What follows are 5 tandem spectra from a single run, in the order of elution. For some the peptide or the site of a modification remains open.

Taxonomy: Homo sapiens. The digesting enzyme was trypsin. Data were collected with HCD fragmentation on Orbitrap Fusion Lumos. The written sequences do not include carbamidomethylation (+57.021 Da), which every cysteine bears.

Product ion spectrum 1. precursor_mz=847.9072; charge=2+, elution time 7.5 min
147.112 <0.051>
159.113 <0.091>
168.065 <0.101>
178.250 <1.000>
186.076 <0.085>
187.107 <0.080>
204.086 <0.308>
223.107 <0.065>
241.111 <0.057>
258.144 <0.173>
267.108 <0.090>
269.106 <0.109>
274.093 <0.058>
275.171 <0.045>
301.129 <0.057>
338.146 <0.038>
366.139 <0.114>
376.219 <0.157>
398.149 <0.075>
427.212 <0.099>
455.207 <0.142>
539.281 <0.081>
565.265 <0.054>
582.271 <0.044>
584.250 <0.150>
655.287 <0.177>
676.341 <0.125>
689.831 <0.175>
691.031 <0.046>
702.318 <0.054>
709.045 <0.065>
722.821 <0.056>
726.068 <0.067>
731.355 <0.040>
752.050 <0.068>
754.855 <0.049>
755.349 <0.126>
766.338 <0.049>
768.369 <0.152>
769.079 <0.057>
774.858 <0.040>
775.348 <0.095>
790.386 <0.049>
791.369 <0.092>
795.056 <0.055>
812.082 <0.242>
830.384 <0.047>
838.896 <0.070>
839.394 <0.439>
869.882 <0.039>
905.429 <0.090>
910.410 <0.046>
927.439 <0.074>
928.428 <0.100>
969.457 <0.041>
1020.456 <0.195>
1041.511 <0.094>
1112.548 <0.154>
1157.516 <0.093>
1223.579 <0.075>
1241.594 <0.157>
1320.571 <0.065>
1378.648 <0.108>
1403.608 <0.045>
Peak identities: precursor-NH3^2 (839.394), b6 (655.287), y2-NH3 (258.144), y3 (376.219), b7 (768.369), b5 (584.250), b4 (455.207), y5 (676.341), a4 (427.212), a2 (159.113), b8 (905.429), y4 (539.281), b2 (187.107), MHE internal (398.149), y10-NH3 (1223.579), y7 (927.439), precursor-H2O^2 (838.896), y1 (147.112), y12^2 (754.855), b13-NH3^2 (766.338), y6 (790.386), y7-NH3 (910.410), y2 (275.171), b12-NH3 (1403.608), b13^2 (774.858), HEA internal (338.146)
Interpretation: SVMHEALHNHYTQK 0.99
Mods: none | Calculated mass: 1693.7995 Da | Bond coverage: 11 of 13 | Termini: one end was not made by the enzyme | Order not shown by the fragments: S1-V2, M3-H4

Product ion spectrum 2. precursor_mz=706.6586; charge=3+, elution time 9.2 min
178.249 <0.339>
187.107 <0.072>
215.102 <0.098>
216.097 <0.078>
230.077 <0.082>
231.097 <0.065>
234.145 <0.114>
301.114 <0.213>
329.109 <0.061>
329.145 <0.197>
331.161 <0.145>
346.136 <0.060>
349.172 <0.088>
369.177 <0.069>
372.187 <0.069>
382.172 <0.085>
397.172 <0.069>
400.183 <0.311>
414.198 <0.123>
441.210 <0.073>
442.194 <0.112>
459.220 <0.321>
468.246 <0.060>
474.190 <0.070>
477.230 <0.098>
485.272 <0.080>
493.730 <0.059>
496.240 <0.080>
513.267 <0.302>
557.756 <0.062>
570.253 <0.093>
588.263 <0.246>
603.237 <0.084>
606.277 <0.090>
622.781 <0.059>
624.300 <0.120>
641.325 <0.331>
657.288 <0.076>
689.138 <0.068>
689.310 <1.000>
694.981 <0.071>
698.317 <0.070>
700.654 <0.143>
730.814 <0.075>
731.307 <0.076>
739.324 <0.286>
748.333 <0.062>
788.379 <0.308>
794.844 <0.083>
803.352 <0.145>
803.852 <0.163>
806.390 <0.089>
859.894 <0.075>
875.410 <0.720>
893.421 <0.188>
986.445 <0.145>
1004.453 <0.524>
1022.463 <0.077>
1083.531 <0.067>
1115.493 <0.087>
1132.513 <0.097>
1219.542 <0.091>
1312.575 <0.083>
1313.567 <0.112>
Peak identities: no ion series assigned
Interpretation: not identified

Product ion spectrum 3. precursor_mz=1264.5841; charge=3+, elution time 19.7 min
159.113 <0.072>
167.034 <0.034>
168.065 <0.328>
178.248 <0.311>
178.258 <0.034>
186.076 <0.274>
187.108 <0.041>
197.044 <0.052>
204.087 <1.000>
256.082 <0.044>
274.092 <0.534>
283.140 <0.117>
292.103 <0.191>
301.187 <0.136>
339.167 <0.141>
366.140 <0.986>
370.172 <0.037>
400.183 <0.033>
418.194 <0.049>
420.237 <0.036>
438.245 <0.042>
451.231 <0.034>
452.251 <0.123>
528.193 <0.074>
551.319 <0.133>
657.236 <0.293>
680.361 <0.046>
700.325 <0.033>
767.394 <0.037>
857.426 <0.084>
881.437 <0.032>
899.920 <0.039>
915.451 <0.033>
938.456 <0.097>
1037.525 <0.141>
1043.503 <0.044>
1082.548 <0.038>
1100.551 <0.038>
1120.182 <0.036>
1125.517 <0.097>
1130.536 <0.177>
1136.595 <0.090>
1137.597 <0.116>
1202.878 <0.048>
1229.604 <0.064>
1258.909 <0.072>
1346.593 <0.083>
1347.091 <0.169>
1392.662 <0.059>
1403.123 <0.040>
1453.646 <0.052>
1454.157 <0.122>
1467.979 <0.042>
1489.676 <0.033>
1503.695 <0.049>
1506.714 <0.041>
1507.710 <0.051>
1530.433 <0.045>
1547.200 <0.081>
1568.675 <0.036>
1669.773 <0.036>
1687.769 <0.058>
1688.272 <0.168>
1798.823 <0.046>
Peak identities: no ion series assigned
Interpretation: not identified

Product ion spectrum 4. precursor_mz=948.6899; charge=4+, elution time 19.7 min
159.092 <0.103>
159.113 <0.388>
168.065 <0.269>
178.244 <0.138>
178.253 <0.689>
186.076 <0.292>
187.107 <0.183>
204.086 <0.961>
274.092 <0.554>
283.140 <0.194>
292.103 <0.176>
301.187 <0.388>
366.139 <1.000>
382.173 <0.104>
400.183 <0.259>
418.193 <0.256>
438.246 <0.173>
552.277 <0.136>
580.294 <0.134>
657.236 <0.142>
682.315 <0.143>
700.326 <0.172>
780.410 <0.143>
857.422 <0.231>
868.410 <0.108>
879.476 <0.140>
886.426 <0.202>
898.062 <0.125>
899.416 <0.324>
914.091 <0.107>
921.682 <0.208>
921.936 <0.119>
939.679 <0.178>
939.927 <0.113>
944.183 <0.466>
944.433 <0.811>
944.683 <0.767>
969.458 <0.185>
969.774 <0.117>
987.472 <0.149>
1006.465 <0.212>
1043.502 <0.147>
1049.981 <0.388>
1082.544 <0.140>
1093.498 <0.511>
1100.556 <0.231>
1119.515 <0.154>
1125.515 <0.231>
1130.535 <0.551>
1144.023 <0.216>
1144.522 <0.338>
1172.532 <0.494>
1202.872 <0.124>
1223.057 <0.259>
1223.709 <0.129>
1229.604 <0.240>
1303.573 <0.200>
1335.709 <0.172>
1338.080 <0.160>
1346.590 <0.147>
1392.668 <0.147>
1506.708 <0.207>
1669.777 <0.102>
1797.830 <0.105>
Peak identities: no ion series assigned
Interpretation: unidentified

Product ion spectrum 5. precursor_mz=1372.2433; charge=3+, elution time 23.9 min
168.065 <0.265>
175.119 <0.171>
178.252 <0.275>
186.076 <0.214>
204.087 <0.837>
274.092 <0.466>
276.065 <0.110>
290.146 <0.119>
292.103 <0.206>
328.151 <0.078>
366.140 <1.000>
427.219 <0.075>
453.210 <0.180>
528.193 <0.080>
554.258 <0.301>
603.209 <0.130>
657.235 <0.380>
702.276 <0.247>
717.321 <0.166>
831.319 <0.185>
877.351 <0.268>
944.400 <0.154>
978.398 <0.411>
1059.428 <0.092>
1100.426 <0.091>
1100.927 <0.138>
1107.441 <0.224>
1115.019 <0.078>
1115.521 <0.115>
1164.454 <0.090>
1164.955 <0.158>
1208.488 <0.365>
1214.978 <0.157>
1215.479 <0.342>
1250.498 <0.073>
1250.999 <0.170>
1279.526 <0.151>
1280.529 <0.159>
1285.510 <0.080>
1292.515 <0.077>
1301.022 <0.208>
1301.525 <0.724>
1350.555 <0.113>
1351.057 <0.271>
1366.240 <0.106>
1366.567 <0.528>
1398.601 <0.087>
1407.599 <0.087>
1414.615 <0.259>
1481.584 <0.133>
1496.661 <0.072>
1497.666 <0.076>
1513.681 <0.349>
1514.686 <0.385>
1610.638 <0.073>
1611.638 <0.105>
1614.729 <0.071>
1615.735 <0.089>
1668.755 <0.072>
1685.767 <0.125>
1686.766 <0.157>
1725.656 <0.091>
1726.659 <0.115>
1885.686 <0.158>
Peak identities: b11 (1301.525), y11 (1366.567), y7 (978.398), b13 M+1 (1514.686), y9 (1208.488), b13 (1513.681), y20^2 M+1 (1215.479), y4 (554.258), y23^2 M+1 (1351.057), y6 (877.351), b12 (1414.615), b6 (702.276), y8 (1107.441), y22^2 (1301.022), b7 (831.319), y3 (453.210), y1 (175.119), y21^2 M+1 (1250.999), y5 (717.321), y10 M+1 (1280.529), y19^2 M+1 (1164.955), y15 (1885.686), y20^2 (1214.978), b15 M+1 (1686.766), b8 (944.400), y10 (1279.526), y18^2 M+1 (1100.927), y12 (1481.584), b5 (603.209), b15 (1685.767), y2 (290.146), y14 M+1 (1726.659), y23^2 (1350.555), b2 (276.065), precursor-NH3^3 (1366.240), y13 M+1 (1611.638), b9 (1059.428), y18^2 (1100.426), y14 (1725.656), y19^2 (1164.454), b14 M+1 (1615.735), PTE internal (328.151), y22-NH3^2 (1292.515), b13-NH3 M+1 (1497.666), PTEV internal (427.219), y13 (1610.638), y21^2 (1250.498), b15-NH3 (1668.755), b13-NH3 (1496.661), b14 (1614.729)
Interpretation: CDPTEVELDNQIVTATQSNICDEDSATETCYTYDR with an M+1 precursor 0.90
Mods: only the fixed ones | Calculated mass: 4112.7045 Da | Bond coverage: 28 of 34 | Order not shown by the fragments: C1-D2, P3-E5, N10-Q11, S18-I20